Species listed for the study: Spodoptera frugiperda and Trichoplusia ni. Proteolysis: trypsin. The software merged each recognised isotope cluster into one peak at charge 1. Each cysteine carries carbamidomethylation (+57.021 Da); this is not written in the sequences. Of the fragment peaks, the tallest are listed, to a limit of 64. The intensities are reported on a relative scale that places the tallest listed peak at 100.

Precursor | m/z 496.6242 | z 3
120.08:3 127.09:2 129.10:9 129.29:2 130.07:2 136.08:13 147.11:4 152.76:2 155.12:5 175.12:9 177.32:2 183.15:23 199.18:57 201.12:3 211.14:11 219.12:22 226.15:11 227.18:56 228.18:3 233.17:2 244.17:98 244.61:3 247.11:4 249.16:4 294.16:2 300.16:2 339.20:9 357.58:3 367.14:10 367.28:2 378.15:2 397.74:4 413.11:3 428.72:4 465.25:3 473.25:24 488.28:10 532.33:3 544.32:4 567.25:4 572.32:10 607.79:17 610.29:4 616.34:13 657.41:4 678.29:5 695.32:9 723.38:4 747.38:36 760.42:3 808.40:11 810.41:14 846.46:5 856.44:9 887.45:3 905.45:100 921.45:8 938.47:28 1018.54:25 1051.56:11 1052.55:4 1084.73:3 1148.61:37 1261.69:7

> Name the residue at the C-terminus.
Lysine, symbol K.

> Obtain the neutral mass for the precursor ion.
1486.851 Da = 3 × (m/z − 1.00728).

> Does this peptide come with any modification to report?
No, there is none to report.

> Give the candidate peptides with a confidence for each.
ILIPLQSLHNDPK
Estimated probability: 99%

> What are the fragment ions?
129.10 y1-H2O | 147.11 y1 | 183.15 internal IP-CO | 199.18 a2 | 201.12 internal SL | 211.14 internal IP | 226.15 y2-H2O | 227.18 b2 | 244.17 y2 | 339.20 internal PLQ | 367.14 internal HND | 610.29 y5 | 723.38 y6 | 810.41 y7 | 921.45 y8-NH3 | 938.47 y8 | 1051.56 y9 | 1148.61 y10 | 1261.69 y11